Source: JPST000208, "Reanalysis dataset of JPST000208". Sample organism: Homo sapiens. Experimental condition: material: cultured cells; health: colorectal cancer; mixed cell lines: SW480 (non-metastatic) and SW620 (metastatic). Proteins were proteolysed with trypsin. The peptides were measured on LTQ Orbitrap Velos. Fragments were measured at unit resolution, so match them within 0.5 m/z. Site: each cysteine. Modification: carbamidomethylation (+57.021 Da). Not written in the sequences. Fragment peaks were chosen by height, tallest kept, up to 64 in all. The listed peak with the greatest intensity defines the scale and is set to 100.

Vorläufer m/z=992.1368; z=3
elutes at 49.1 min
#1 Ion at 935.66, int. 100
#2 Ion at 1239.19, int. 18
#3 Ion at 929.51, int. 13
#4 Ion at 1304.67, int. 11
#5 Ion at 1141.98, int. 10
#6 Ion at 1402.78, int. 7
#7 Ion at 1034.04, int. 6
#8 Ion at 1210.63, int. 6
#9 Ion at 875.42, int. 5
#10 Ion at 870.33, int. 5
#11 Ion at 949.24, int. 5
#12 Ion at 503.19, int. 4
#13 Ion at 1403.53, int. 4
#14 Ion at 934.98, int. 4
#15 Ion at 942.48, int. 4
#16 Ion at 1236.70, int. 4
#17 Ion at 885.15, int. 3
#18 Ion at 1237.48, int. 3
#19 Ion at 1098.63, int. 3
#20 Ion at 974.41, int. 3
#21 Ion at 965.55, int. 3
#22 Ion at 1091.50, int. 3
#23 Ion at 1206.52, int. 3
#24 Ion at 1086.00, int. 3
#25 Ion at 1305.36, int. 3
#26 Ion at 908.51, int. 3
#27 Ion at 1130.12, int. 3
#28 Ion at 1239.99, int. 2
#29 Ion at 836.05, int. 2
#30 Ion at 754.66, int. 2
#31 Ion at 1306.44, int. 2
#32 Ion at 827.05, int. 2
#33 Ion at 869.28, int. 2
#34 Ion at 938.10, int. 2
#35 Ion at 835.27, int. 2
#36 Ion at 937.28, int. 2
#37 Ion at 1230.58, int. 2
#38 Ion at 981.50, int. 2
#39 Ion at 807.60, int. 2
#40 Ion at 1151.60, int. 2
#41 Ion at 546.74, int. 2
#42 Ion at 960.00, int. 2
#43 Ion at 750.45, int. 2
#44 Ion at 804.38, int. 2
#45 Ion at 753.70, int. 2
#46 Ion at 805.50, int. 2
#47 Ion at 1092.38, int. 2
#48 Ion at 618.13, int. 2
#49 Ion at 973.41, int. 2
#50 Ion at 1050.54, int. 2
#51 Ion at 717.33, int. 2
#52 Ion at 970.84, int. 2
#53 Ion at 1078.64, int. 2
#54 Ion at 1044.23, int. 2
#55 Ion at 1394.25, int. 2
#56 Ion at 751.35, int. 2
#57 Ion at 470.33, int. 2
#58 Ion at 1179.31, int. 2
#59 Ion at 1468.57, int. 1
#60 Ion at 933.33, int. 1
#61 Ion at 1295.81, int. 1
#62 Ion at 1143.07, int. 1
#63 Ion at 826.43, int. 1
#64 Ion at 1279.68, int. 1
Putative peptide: GIPVMGHSEGICHMYVDSEASVDKVTR, 0.99
Mods: only the fixed ones | Precursor mass error: +3.5 ppm | Share of listed intensity explained: 64% | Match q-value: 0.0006 | From protein: Delta-1-pyrroline-5-carboxylate synthase (ALDH18A1, P54886) | Protein positions: 573-599 | Species: Homo sapiens | Observed mass: 2973.389 Da | Residues the ladder does not order: G1-I2, P3-V4, G6-H7, G10-Y15, S18-E19, S21-D23, K24-R27
Identified fragments: 935.66 [y25³⁺], 1239.19 [y22²⁺], 929.51 [y25-H2O³⁺], 1304.67 [y23²⁺], 1141.98 [y20²⁺], 1402.78 [y25²⁺], 1034.04 [y18²⁺], 875.42 [y8], 942.48 [b17²⁺], 1236.70 [b23²⁺], 1098.63 [y19²⁺], 1091.50 [y10], 1206.52 [y11], 1086.00 [b20²⁺], 908.51 [b9], 835.27 [b15²⁺], 1092.38 [y10 iso1]